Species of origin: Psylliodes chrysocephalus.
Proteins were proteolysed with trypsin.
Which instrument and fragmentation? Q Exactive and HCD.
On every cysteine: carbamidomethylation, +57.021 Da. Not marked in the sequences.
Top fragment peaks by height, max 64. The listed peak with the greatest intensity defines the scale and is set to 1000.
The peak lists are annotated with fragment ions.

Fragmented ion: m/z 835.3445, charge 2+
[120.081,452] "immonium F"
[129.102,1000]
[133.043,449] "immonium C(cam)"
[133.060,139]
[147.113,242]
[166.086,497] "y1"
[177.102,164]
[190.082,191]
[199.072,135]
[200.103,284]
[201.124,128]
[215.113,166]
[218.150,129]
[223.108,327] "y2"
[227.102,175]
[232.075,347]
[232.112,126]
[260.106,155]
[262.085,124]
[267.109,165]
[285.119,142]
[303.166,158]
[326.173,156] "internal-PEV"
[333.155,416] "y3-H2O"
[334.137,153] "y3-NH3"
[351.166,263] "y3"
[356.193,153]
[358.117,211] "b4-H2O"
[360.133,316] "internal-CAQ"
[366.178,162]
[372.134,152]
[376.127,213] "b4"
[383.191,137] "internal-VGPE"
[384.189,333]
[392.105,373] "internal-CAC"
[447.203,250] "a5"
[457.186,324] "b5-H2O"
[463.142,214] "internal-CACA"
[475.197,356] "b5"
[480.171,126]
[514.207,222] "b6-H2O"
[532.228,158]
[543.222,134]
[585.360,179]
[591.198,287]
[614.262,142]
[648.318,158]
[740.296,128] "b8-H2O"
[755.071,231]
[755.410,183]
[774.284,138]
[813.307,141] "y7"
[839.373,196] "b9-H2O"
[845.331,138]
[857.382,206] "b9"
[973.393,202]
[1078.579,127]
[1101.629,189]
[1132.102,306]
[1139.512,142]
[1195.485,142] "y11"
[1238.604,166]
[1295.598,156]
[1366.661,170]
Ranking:
1. GGTCVGPEVCACAQGF - 90%
Chemical formula: C67H104N20O24S3
Monoisotopic mass: 1668.6694 Da
Precursor mass error: +3.0 ppm
Cleavages seen: 6 of 15
Protein's organism: Psylliodes chrysocephalus
Precursor neutral mass: 1668.674 Da
Order taken from the database: G1-C4, G6-V9, C10-A13